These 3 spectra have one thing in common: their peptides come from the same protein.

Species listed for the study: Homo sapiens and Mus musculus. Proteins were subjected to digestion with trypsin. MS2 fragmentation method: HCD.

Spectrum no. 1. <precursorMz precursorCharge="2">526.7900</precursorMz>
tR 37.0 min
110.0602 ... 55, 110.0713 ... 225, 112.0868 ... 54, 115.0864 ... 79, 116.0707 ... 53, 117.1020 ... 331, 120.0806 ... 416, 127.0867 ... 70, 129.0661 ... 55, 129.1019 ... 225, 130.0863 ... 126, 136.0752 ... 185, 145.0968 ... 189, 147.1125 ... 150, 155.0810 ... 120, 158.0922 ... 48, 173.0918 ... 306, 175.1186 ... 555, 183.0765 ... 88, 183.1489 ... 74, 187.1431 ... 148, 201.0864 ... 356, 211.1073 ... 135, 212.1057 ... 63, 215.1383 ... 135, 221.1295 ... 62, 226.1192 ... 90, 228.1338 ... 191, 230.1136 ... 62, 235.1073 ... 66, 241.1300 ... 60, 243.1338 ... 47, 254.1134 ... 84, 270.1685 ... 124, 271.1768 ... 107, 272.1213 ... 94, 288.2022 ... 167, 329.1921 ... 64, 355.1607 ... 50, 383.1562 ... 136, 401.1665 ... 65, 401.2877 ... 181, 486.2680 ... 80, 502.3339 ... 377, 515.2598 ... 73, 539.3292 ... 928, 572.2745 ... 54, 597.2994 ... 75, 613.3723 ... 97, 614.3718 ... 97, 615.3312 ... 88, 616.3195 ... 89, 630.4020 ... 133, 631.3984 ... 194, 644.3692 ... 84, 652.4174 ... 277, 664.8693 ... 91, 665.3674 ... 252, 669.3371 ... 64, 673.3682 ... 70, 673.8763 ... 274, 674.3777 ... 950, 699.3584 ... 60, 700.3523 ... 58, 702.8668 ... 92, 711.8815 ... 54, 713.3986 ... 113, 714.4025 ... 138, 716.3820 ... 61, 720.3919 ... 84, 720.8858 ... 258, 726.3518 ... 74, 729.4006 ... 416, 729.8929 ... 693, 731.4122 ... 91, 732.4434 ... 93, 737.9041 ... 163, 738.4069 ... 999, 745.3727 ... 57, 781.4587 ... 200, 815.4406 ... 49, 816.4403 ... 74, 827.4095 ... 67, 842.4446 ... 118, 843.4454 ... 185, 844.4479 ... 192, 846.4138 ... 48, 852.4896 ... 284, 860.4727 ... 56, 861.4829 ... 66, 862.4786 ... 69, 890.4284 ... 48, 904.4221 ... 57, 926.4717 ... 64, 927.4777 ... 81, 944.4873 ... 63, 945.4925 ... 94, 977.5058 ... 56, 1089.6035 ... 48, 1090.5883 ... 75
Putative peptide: EAAELPLGPR
Confidence in the match: 99%
Fragment matches:
imm(R-NH3) 112.09
y1-NH3 158.09
a2 173.09
y1 175.12
b2-H2O 183.08
b2 201.09
b3-H2O 254.11
y5^2 270.17
b3 272.12
y3 329.19
b4-H2O 383.16
b4 401.17
y5 539.33
y6 652.42
y7 781.46
y8 852.49

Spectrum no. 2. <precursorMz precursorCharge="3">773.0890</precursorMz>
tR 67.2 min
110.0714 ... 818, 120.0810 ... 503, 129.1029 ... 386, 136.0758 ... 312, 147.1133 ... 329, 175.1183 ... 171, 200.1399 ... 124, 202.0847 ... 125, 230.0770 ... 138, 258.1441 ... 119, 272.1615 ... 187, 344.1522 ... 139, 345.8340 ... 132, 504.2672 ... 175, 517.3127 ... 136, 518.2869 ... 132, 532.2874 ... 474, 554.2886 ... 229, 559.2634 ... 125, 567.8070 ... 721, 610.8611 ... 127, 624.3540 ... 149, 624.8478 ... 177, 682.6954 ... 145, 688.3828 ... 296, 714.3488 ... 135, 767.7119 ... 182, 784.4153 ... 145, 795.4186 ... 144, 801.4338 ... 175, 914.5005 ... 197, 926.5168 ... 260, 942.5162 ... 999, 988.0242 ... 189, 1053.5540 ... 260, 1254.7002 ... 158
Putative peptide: TGLAFHSVIHAIQPELVDLEK
Confidence in the match: 99%
Fragment matches:
imm(H) 110.07
imm(F) 120.08
y1-H2O 129.10
y1 147.11
y2-H2O 258.14
b3 272.16
y4 504.27
b10^2 532.29
b11^2 567.81
b12^2 624.35
b13^2 688.38
b7 714.35
b8-H2O 795.42
b15^2 801.43
y16^2 914.50
b9 926.52
y8 942.52
y17^2 988.02
y9-NH3 1053.55
y11 1254.70

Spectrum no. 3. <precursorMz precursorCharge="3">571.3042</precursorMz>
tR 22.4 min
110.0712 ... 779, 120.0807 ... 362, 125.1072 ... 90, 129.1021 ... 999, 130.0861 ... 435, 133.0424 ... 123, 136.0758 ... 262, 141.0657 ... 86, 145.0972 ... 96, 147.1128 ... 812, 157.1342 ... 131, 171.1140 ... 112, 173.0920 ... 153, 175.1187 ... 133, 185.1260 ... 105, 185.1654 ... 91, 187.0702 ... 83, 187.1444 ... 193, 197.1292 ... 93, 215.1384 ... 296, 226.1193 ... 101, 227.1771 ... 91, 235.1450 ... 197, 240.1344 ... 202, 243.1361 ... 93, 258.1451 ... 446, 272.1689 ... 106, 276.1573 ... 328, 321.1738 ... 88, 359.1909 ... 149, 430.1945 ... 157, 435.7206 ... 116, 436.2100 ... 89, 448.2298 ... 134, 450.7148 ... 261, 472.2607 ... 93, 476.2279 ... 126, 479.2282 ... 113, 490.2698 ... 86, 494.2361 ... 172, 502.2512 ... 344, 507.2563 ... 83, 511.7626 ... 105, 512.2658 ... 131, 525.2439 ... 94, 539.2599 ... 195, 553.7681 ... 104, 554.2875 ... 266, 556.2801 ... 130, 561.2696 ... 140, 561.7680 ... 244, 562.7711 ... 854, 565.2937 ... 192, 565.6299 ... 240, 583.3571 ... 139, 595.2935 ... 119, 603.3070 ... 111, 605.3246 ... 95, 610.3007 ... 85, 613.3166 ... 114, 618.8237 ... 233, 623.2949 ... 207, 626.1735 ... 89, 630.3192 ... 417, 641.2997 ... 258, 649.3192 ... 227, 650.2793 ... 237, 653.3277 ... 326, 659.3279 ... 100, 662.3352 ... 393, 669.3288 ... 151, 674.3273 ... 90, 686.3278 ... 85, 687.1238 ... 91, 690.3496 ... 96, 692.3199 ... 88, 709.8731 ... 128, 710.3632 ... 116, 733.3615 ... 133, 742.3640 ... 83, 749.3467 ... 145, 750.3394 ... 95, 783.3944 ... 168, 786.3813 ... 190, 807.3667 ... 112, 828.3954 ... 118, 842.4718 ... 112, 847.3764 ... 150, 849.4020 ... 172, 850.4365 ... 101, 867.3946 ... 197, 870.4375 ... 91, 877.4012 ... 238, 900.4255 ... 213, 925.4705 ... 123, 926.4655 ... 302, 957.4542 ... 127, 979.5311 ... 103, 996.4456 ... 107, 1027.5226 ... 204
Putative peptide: RLLAEATSHQESIEK
Confidence in the match: 99%
Fragment matches:
imm(H) 110.07
y1-H2O 129.10
y1-NH3 130.09
y1 147.11
y2-H2O 258.15
y2 276.16
y7^2 435.72
y8^2 479.23
b9^2 490.27
y10-H2O^2 556.28
p-H2O^3 565.29
p-NH3^3 565.63
b5 583.36
y5 605.32
b11-NH3^2 610.30
b11^2 618.82
b12-H2O^2 653.33
b12^2 662.34
b13-H2O^2 709.87
b13-NH3^2 710.36
y6 733.36
b14^2 783.39
b8 842.47
y7 870.44
y8 957.45
b9 979.53

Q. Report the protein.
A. Nesprin-1 (Syne1, Q6ZWR6, Mus musculus).